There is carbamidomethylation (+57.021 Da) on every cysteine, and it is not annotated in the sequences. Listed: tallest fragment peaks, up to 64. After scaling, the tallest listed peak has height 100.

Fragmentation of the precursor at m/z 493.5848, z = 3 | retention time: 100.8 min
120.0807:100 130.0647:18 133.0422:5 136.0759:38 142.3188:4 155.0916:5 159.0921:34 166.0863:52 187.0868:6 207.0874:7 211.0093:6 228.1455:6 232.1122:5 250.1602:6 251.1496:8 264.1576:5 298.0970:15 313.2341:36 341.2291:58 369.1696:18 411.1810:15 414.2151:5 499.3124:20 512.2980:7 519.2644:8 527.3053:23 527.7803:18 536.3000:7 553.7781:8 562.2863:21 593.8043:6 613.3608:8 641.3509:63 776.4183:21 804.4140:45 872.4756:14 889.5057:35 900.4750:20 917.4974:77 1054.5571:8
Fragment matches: imm(F) at 120.0807; imm(C(cam)) at 133.0422; imm(Y) at 136.0759; imm(W) at 159.0921; y1 at 166.0863; b2 at 228.1455; IH internal at 251.1496; b4++ at 264.1576; HC internal at 298.0970; a3 at 313.2341; b3 at 341.2291; IHC internal at 411.1810; IWN internal at 414.2151; a4 at 499.3124; b8-NH3++ at 519.2644; b4 at 527.3053; b8++ at 527.7803; b5 at 641.3509; a6 at 776.4183; b6 at 804.4140; a7 at 889.5057; b7-NH3 at 900.4750; b7 at 917.4974; b8 at 1054.5571
Plausible peptides:
- RAIWNYIHCVF	confident
Elemental formula: C70H99N19O15S
Precursor error: +2.5 ppm
Explained intensity: 83%
Bond coverage: 8 of 10
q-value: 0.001
Protein: Sestrin-2 (SESN2, P58004)
Location: 391-401
Specificity: one end was not made by the enzyme
Order not fixed by the main ion series: R1-A2, C9-V10

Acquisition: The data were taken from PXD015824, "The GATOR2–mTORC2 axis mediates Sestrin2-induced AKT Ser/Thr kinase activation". The biological material was derived from Homo sapiens. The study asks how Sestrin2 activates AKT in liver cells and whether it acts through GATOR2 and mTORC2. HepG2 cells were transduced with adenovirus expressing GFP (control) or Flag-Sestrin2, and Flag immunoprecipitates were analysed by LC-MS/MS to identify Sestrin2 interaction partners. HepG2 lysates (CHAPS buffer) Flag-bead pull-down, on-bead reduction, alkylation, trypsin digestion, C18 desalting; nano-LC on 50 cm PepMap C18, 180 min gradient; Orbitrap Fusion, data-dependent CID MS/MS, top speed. The sample was digested using trypsin. Which instrument and fragmentation? Orbitrap Fusion and HCD.